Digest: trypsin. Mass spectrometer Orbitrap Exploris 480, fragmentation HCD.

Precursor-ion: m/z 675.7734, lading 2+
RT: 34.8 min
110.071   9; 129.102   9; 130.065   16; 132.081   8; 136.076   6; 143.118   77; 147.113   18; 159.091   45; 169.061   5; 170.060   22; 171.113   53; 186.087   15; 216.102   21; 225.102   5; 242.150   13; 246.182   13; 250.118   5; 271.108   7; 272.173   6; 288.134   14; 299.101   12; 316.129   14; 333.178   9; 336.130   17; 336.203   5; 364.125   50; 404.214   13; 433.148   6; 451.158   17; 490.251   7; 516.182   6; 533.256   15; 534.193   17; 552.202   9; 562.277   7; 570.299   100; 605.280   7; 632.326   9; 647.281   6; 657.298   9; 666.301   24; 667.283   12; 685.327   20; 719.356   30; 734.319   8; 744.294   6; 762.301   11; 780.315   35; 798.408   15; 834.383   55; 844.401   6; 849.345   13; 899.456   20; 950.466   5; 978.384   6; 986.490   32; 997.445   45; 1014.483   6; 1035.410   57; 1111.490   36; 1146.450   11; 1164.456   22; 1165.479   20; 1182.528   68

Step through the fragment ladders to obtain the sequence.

A neutral mass of 1349.532 Da follows from the precursor at m/z 675.7734 with charge 2+.

We read the y series from the C-terminus, starting from water plus a proton (19.018):
y1 147.113: +128.095 = K
y2 246.182: +99.069 = V
y4 490.251: +244.069 = possibly D + E, or M(+15.99) + P (order not shown)
y5 605.280: +115.029 = D
y6 734.319: +129.039 = E
y7 849.345: +115.026 = D
y8 978.384: +129.039 = E
y9 1035.410: +57.026 = G
y10 1164.456: +129.046 = E
Remaining mass between the last y ion and MH+: 186.08 = W

What the steps support is WEGEDED[244.069 Da]VK; they leave the rest open.

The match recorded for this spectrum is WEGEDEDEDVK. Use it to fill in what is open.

ED accounts for the 244.069 gap (calc. 244.070).
Whole peptide: calculated 1349.526 Da, measured 1349.532.

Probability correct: 99%
Marked peaks:
m/z 1035.410: y9
m/z 159.091: imm W
m/z 1164.456: y10
m/z 147.113: y1
m/z 288.134: a2
m/z 316.129: b2
m/z 849.345: y7
m/z 246.182: y2
m/z 1146.450: y10-H2O
m/z 129.102: y1-H2O
m/z 734.319: y6
m/z 605.280: y5
m/z 490.251: y4
m/z 978.384: y8